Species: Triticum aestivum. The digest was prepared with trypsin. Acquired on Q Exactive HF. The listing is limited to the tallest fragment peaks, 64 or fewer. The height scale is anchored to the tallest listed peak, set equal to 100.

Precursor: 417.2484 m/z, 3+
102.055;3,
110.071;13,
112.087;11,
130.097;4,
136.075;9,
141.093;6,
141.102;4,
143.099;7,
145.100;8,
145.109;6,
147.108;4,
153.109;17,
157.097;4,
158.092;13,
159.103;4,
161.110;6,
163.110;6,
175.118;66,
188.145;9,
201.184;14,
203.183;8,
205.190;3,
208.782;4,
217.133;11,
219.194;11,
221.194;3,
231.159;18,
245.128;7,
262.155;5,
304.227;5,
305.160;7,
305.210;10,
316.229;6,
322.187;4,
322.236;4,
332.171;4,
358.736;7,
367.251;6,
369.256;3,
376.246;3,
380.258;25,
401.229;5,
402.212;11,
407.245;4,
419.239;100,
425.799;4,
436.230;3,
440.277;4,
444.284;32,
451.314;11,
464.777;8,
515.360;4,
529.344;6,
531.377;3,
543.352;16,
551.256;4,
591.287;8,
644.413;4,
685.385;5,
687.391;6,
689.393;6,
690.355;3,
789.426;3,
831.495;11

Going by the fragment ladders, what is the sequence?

With m/z 417.2484 and charge 3+, the precursor has a neutral mass of 1248.723 Da.

y series | from C-terminus | start H2O + H+ (19.018):
y1 175.118: +156.100 = R
y2 322.187: +147.069 = F
y3 419.239: +97.052 = P
y5 591.287: +172.048 = perhaps D + G (order unknown)
y6 690.355: +99.068 = V
y7 789.426: +99.071 = V
Interval from the last y ion to the full peptide (MH+): 460.30 = R with the terminal +304.21

Partial sequence: [iTRAQ8plex]-RVV[172.048 Da]PFR.

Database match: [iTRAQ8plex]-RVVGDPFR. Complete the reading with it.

172.048: GD, 172.048 by calculation
Calculated mass 1248.725 Da; observed 1248.723 Da.

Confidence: confident
Assigned peaks: [(419.239, "y3"), (175.118, "y1"), (231.159, "b1(2+)"), (543.352, "b2-NH3"), (158.092, "y1-NH3"), (402.212, "y3-NH3"), (831.495, "b5"), (217.133, "internal-PF-CO"), (112.087, "immonium R-NH3"), (305.210, "tag ion"), (464.777, "b6(2+)"), (591.287, "y5"), (358.736, "b4(2+)"), (305.160, "y2-NH3"), (245.128, "internal-PF"), (401.229, "y3-H2O"), (322.187, "y2"), (407.245, "b5-H2O(2+)"), (157.097, "internal-VG"), (789.426, "y7"), (690.355, "y6")]